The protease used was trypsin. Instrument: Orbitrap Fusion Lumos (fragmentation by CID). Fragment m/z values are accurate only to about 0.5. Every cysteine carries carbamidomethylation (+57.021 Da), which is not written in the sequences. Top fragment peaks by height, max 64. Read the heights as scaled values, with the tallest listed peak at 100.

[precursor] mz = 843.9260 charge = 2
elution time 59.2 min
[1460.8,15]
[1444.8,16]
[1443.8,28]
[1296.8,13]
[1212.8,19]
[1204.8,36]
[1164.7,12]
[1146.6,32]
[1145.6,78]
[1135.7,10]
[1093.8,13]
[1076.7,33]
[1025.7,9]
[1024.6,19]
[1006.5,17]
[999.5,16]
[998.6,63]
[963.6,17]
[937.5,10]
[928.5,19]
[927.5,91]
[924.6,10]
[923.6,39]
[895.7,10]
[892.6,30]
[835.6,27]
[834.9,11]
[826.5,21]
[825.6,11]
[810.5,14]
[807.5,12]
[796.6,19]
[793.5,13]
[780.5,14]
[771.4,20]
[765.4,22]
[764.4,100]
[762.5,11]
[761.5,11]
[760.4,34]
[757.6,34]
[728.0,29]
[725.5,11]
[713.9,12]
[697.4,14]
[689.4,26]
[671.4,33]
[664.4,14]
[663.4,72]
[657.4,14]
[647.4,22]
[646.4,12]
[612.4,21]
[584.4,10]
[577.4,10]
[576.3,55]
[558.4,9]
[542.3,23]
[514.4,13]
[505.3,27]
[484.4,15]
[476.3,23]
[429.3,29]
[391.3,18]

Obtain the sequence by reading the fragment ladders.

Taking the precursor at m/z 843.9260 with its charge of 2+, we get a neutral mass of 1685.837 Da.

Series: y; read from: C-terminus; start: water plus a proton (19.018):
y 391.3: +372.3 = possibly W + W
y 505.3: +114.0 = N
y 576.3: +71.0 = A
y 663.4: +87.1 = S
y 764.4: +101.0 = T
y 927.5: +163.1 = Y
y 998.6: +71.1 = A
y 1145.6: +147.0 = F
y 1460.8: +315.2 = a mass that would fit E + W
From the end of the y ladder to the whole peptide (MH+): 226.0 = a mass that would fit E + P, or L/I + L/I

b ladder, starting at 1.007 for a proton, read from the N-terminus:
b 429.3: +428.3 = a gap, not read here
b 542.3: +113.0 = L/I
b 689.4: +147.1 = F
b 760.4: +71.0 = A
b 923.6: +163.2 = Y
b 1024.6: +101.0 = T
b 1296.8: +272.2 = a gap, not read here
b 1443.8: +147.0 = possibly F, or M(+15.99)
Interval from the last b ion to the full peptide (MH+ less H2O): 225.0 = a mass that would fit K/Q + P

Given the precursor mass, the b ion at 429.3 and the y ion at 1460.8 break bonds that are 202.2 apart: a mass that would fit A + M, or D + S, or T + T

These singly charged ions give only part of the sequence: <gap 226.0><gap 202.2>LFAYTSAN<gap 147.0><gap 225.0>. Any L could be I.

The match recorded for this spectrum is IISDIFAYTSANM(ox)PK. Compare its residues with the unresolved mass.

II accounts for the 226.0 gap (calc. 226.168).
SD accounts for the 202.2 gap (calc. 202.059).
M(ox) accounts for the 147.0 gap (calc. 147.035).
PK accounts for the 225.0 gap (calc. 225.148).
Total: 1685.833 Da calculated, 1685.837 Da from the precursor.

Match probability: 0.99
Interpreted peaks:
mz,ion
764.4,y7
927.5,y8
1145.6,y10
663.4,y6
998.6,y9
576.3,y5
923.6,b8
760.4,b7
671.4,b6-H2O
1146.6,y10 M+1
429.3,b4
1443.8,b13
505.3,y4
689.4,b6
542.3,b5
765.4,y7 M+1
928.5,y8 M+1
1024.6,b9
391.3,y3
1006.5,b9-H2O
999.5,y9 M+1
1444.8,b13 M+1
1460.8,y13
664.4,y6 M+1
514.4,a5
1296.8,b12
1164.7,b11-H2O
834.9,precursor-H2O++
761.5,b7 M+1
577.4,y5 M+1
924.6,b8 M+1
558.4,y5-H2O
1025.7,b9 M+1